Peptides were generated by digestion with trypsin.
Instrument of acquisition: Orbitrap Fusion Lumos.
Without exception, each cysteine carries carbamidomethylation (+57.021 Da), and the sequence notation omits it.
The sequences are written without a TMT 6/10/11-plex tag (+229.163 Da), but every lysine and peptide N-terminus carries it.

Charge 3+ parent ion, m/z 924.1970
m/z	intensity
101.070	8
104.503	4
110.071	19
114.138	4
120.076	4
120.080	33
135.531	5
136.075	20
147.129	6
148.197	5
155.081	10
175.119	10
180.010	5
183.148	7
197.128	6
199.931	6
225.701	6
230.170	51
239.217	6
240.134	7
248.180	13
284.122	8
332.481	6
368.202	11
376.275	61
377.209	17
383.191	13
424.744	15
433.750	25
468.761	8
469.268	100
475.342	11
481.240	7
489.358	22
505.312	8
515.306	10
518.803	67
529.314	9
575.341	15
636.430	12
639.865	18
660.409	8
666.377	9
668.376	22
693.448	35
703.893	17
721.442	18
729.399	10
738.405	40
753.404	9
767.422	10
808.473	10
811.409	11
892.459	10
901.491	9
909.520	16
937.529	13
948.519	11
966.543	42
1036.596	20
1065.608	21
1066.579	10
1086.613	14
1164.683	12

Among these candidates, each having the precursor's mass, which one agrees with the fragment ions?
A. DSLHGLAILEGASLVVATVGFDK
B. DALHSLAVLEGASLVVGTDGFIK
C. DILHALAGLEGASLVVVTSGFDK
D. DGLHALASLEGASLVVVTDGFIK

Option B: DALHSLAVLEGASLVVGTDGFIK. Ion types: b and y; matched: 10 for A, 22 for B, 1 for C and 8 for D.

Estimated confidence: near certain, 99%
Peak labels: imm(H) (110.071), imm(F) (120.080), tag ion (230.170), b(5)-H2O++ (368.202), y(1) (376.275), b(5)++ (377.209), b(6)-H2O++ (424.744), b(6)++ (433.750), b(7)++ (469.268), y(2) (489.358), b(8)++ (518.803), b(3) (529.314), b(9)++ (575.341), y(3) (636.430), b(10)++ (639.865), b(4) (666.377), b(11)++ (668.376), y(4) (693.448), b(12)++ (703.893), b(13)-H2O++ (738.405), b(5) (753.404), y(5) (808.473), y(6) (909.520), b(7) (937.529), y(7) (966.543), b(8) (1036.596), y(8) (1065.608), y(9) (1164.683)